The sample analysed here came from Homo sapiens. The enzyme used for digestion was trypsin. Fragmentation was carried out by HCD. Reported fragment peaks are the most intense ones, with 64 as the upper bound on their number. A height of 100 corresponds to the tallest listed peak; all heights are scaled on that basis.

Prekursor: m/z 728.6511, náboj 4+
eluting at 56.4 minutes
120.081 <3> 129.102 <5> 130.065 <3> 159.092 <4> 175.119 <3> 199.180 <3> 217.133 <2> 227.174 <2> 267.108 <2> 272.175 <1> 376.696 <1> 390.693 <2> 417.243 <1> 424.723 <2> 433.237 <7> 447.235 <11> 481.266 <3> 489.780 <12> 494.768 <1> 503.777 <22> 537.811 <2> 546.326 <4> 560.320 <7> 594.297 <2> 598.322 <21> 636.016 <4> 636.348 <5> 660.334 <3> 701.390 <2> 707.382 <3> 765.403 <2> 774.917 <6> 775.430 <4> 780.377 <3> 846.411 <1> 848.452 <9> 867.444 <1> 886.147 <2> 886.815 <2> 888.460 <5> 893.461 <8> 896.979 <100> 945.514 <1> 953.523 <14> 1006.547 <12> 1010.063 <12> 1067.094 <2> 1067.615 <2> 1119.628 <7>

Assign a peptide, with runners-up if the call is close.
#1 GAKHEAWLLLPFFKRGTLWNEIER | 0.99

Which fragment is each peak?
ion	m/z
b3-H2O(2+)	120.081
imm(W)	159.092
y1	175.119
internal-LL-CO	199.180
internal-LL	227.174
internal-HE	267.108
b7(2+)	390.693
y3	417.243
b8(2+)	447.235
b9-H2O(2+)	494.768
b9(2+)	503.777
b10(2+)	560.320
b6	594.297
y14(3+)	598.322
y15(3+)	636.016
y15(3+) M+1	636.348
y5	660.334
y11(2+)	701.390
y12(2+)	774.917
b7	780.377
y6	846.411
y13(2+)	848.452
y14-NH3(2+)	888.460
b8	893.461
y14(2+)	896.979
y15(2+)	953.523
b9	1006.547
y16(2+)	1010.063
b10	1119.628

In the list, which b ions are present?
b6, b7, b8, b9 and b10.

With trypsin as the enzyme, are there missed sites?
3 (after K3, K14 and R15).

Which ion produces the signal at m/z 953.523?
m/z 953.523: y15(2+), the last 15 residues (LPFFKRGTLWNEIER), charge 2+.

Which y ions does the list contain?
y1, y3, y5, y6, y11, y12, y13, y14, y15 and y16.